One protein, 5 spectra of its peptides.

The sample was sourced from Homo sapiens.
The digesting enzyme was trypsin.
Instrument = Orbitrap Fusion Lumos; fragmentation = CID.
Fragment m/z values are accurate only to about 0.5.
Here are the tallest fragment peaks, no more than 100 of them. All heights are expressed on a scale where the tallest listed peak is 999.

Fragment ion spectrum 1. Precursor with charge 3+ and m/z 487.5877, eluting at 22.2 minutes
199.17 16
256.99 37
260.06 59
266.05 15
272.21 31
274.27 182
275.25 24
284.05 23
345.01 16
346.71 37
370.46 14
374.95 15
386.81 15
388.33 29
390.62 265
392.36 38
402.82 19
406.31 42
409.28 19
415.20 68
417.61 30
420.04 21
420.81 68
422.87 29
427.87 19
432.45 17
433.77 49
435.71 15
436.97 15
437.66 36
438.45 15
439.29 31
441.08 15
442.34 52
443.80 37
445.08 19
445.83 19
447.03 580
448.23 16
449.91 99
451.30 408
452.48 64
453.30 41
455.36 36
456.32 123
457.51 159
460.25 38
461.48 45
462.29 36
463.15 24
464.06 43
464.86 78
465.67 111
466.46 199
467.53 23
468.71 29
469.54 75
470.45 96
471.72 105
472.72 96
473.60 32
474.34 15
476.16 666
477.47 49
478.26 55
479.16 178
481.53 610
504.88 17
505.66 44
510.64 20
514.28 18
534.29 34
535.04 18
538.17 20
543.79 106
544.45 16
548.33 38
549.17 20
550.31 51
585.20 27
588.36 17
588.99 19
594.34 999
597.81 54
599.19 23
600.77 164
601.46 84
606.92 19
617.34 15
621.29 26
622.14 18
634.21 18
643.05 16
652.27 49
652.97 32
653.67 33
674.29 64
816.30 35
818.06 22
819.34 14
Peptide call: LC(cam)TEQGSHPK(tmtpro), 0.99
Ion assignments: [(274.27, "b2+"), (449.91, "y9+++"), (451.30, "y1+"), (452.48, "y1+ isotope"), (457.51, "b8++"), (470.45, "y6-H2O++"), (479.16, "y6++"), (481.53, "prec-H2O+++"), (543.79, "y7++"), (548.33, "y2+"), (594.34, "y8++")]

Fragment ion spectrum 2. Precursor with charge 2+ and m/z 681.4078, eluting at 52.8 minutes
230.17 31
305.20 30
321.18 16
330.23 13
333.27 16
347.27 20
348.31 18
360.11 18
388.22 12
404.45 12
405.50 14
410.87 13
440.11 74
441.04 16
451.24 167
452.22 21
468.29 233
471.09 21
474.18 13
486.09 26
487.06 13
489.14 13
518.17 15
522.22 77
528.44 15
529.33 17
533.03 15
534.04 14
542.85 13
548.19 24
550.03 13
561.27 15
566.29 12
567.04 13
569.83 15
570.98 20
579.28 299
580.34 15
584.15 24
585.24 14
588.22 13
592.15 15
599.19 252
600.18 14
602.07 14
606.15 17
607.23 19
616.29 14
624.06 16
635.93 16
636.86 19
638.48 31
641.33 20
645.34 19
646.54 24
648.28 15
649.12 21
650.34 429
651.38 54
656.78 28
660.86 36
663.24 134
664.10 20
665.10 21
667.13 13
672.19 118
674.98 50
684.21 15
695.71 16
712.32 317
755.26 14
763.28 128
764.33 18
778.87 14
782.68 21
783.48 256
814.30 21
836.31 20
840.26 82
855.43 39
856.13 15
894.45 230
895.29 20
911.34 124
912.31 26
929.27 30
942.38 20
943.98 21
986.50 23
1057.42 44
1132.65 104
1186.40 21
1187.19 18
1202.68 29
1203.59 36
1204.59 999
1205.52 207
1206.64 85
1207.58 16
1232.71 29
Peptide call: (tmtpro)-YMIAGAK(tmtpro), 0.99
Ion assignments: [(440.11, "a1+"), (451.24, "y1+"), (452.22, "y1+ isotope"), (468.29, "b1+"), (522.22, "y2+"), (579.28, "y3+"), (580.34, "y3+ isotope"), (599.19, "b2+"), (600.18, "b2+ isotope"), (650.34, "y4+"), (651.38, "y4+ isotope"), (672.19, "prec-H2O++"), (712.32, "b3+"), (763.28, "y5+"), (764.33, "y5+ isotope"), (783.48, "b4+"), (840.26, "b5+"), (894.45, "y6+"), (895.29, "y6+ isotope"), (911.34, "b6+"), (912.31, "b6+ isotope")]

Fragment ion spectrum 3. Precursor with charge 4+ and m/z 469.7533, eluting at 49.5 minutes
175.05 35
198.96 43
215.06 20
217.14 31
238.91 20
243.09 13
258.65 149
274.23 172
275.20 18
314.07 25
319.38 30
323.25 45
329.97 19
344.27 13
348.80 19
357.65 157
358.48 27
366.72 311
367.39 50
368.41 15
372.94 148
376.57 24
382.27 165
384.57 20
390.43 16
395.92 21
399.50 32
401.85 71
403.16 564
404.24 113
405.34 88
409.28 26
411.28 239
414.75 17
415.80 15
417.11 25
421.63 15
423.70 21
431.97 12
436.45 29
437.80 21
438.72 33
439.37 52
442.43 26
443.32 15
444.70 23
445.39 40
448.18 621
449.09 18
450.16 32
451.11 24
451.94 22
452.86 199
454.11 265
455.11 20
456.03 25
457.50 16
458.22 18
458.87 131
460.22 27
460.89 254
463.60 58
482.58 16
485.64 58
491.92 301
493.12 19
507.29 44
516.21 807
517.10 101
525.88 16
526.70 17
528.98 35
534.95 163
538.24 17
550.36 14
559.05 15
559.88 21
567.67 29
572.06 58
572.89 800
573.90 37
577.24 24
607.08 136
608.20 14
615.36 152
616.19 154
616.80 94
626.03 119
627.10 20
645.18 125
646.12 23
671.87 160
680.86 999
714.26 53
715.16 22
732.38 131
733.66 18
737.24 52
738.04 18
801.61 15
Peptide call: NK(tmtpro)HESMISELEVR, 0.99
Ion assignments: [(175.05, "y1+"), (258.65, "y4++"), (274.23, "y2+ or b2++"), (357.65, "y6-H2O++"), (366.72, "y6++"), (382.27, "b7+++"), (403.16, "y3+"), (404.24, "y3+ isotope"), (411.28, "b8+++"), (491.92, "b10+++"), (516.21, "y4+ or b6++"), (534.95, "b11+++"), (572.89, "b7++"), (616.19, "b8++"), (645.18, "y5+"), (646.12, "y5+ isotope"), (671.87, "b9-H2O++"), (680.86, "b9++"), (732.38, "y6+")]

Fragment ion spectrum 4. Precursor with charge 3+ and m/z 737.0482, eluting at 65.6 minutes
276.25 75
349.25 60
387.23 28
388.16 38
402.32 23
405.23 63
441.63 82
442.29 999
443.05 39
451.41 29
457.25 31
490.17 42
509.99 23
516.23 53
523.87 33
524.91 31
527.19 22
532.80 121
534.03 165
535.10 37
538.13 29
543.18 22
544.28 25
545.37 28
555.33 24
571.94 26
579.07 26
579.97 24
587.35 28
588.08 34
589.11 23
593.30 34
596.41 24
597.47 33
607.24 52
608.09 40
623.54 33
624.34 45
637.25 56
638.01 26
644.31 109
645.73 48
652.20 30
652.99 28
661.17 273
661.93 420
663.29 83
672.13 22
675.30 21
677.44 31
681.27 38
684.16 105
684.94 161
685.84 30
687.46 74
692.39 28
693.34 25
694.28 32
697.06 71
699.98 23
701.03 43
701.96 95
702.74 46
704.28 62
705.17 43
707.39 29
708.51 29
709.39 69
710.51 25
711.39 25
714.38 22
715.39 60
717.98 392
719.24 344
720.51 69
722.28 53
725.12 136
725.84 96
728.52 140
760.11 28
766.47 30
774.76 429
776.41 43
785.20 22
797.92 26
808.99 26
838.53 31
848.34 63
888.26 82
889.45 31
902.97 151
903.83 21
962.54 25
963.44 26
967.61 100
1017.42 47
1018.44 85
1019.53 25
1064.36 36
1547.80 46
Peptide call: (tmtpro)-SSQLQDTQELLQEETR, 0.99
Ion assignments: [(532.80, "b7++"), (534.03, "y4+"), (535.10, "y4+ isotope"), (607.24, "b3+"), (644.31, "y5-H2O+"), (661.17, "b9++"), (661.93, "y5+"), (681.27, "y11++"), (717.98, "b10++"), (774.76, "b11++"), (848.34, "b5+"), (888.26, "y7+"), (889.45, "y7+ isotope"), (902.97, "b13++"), (963.44, "b6+"), (967.61, "b14++"), (1017.42, "y8+"), (1018.44, "b15++"), (1064.36, "b7+")]

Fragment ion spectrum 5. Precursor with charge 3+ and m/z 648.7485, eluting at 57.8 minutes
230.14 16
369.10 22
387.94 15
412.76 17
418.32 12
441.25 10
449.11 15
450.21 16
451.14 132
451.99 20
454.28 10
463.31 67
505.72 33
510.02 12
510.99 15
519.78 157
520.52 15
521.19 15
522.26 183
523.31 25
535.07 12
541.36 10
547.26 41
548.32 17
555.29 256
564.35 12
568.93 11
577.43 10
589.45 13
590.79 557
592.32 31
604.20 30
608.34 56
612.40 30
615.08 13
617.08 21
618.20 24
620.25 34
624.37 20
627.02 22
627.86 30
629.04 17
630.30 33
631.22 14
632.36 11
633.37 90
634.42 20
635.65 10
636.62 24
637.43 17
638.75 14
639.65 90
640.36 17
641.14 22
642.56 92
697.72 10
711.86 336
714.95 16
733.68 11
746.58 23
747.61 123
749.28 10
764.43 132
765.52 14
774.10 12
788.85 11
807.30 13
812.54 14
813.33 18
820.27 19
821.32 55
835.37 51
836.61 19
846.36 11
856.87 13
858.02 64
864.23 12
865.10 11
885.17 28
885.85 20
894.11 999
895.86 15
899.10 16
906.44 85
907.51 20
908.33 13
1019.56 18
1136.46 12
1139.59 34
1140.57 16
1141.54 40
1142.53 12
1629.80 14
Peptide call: (tmtpro)-K(tmtpro)STIAALEAK(tmtpro), 0.99
Ion assignments: [(369.10, "b1++"), (451.14, "y1+"), (451.99, "y1+ isotope"), (463.31, "b3++"), (519.78, "b4++"), (522.26, "y2+"), (523.31, "y2+ isotope"), (555.29, "b5++"), (590.79, "b6++"), (604.20, "y9++"), (633.37, "y3-H2O+"), (634.42, "y3-H2O+ isotope"), (642.56, "prec-H2O+++"), (711.86, "b8++"), (747.61, "b9++"), (764.43, "y4+"), (765.52, "y4+ isotope"), (835.37, "y5+"), (906.44, "y6+"), (1019.56, "y7+")]

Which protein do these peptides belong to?
Myosin-11 (MYH11, P35749).